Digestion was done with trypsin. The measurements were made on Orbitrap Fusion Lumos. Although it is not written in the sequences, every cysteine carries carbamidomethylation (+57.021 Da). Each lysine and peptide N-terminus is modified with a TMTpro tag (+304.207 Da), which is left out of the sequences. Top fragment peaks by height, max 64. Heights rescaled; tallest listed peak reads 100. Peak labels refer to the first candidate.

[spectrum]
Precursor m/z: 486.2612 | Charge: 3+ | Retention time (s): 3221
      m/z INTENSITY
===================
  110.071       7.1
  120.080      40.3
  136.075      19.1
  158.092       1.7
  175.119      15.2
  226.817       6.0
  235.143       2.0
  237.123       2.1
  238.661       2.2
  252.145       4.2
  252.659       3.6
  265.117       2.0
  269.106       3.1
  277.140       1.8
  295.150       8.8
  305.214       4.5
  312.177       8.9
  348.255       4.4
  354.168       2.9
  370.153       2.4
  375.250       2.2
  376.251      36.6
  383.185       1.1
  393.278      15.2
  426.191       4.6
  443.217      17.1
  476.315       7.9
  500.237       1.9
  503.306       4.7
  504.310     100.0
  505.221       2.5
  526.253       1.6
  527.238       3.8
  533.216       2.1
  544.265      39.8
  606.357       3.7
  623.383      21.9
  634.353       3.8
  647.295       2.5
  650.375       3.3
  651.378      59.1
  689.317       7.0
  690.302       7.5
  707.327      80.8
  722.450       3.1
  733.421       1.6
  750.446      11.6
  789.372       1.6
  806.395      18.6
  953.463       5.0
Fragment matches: {"b2+": 504.310, "y5+": 707.327, "b3+": 651.378, "immonium F": 120.080, "y4+": 544.265, "b1+": 376.251, "a3+": 623.383, "immonium Y": 136.075, "y6+": 806.395, "y3+": 443.217, "y1+": 175.119, "b4+": 750.446, "y2+": 312.177, "y2-NH3+": 295.150, "a2+": 476.315, "y5-NH3+": 690.302, "immonium H": 110.071, "y5-H2O+": 689.317, "y7+": 953.463, "y3-NH3+": 426.191, "cleaved tag": 305.214, "a1+": 348.255, "b3-NH3+": 634.353, "y4-NH3+": 527.238, "internal MH": 269.106, "a4+": 722.450, "y5++": 354.168, "internal TMH": 370.153, "internal YT-CO": 237.123, "internal YTMH": 533.216, "internal YT": 265.117, "y1-NH3+": 158.092, "b4-NH3+": 733.421, "y4-H2O+": 526.253, "y6-NH3+": 789.372}
Best candidate: AQFVYTMHR
Confidence in the match: 99%
Modifications: only the fixed ones
Formula: C60[13C]7H102N16[15N]2O16S
Theoretical neutral mass: 1455.7617 Da
Precursor mass error: +0.0 ppm
Matched intensity: 91%
Bond coverage: 8 of 8
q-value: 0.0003
Observed mass: 1455.762 Da
Residues whose order the peaks leave open: none